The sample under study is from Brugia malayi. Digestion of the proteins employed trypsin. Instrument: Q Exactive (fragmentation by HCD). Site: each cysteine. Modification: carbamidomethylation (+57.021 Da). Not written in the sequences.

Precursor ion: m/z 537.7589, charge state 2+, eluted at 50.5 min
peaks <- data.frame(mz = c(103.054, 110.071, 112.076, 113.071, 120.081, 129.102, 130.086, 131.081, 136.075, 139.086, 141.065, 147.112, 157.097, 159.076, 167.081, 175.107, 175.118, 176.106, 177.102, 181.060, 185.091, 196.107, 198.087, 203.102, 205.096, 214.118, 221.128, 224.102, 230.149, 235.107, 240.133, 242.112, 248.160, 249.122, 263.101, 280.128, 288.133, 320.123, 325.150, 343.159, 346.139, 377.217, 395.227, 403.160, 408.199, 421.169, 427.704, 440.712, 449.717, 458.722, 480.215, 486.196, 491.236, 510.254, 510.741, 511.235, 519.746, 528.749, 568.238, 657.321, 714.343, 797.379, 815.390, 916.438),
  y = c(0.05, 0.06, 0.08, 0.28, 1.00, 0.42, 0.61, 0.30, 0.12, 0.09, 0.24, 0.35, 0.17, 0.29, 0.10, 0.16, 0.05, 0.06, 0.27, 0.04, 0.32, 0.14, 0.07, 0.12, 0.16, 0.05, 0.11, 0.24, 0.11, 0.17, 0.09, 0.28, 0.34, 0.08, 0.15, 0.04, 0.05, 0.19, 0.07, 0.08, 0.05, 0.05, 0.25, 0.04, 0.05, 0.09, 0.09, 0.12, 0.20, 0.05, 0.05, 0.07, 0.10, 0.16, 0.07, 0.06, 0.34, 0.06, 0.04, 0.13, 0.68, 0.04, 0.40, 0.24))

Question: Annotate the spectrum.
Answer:
ion	m/z
y1 +K	147.11
y2 +T	248.16
y3 +F	395.23
y4 +D	510.25
y5 +F	657.32
y6 +G	714.34
y7 +T	815.39
y7²⁺	408.20
y8 +T	916.44
y8²⁺	458.72
b2 +GT	159.08
y1-H2O	129.10
y1-NH3	130.09
y2-H2O	230.15
y3-H2O	377.22
y7-H2O	797.38
y8-H2O²⁺	449.72
b2-H2O	141.07
b3-H2O	242.11
b4-H2O	343.16
a2	131.08
parent-H2O²⁺	528.75
internal TT-CO	175.11
internal GF-CO	177.10
internal TT-H2O	185.09
internal TT	203.10
internal GF	205.10
internal FT-CO	221.13
internal FD-CO	235.11
internal FT	249.12
internal FD	263.10
internal GFD	320.12
internal TGFD	421.17
imm F	120.08

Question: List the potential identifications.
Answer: GTTTGFDFTK, probability 99%

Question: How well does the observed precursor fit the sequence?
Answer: Compared with the calculated m/z (537.7587), the error amounts to +0.3 ppm.